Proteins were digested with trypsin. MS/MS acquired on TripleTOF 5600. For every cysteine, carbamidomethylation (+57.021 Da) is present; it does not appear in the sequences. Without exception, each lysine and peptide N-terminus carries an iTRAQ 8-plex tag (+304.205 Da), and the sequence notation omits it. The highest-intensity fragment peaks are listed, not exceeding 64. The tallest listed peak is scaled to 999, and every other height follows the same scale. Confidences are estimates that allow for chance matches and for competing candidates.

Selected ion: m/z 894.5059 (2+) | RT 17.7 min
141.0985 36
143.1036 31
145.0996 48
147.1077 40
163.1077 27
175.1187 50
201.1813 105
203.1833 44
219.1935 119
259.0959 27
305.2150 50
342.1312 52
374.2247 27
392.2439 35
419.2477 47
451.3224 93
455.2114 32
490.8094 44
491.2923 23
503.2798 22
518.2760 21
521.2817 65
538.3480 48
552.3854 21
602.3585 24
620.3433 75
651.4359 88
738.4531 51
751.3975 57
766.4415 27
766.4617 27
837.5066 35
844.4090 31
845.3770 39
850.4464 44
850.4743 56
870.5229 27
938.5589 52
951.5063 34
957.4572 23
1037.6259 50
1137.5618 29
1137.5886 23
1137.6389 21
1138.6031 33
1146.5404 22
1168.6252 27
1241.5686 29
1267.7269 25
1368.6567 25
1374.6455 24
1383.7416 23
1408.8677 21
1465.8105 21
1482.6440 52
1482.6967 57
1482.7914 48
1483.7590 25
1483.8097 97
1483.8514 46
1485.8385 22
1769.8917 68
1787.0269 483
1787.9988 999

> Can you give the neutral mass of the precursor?
With 1.00728 as the proton mass, (m/z − 1.00728) × 2 = 1786.997 Da.

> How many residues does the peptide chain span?
Its length is 11 residues.

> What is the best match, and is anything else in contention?
SEVMVTADISK - 99%

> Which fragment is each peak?
451.3224 is y1; 538.3480 is y2; 651.4359 is y3; 766.4617 is y4; 837.5066 is y5; 419.2477 is y5^2; 938.5589 is y6; 1037.6259 is y7; 1267.7269 is y9; 392.2439 is b1; 521.2817 is b2; 620.3433 is b3; 751.3975 is b4; 850.4743 is b5; 951.5063 is b6; 1137.5886 is b8; 503.2798 is b2-H2O; 1787.9988 is precursor; 305.2150 is cleaved tag

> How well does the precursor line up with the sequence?
Using the theoretical m/z of 894.5053, one obtains an error of +0.7 ppm.

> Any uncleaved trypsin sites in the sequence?
None were missed.

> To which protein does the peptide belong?
Uncharacterized protein (Ahy_A07g035610, A0A445CE79), residues 169 to 179.

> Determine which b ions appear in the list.
b1, b2, b3, b4, b5, b6 and b8.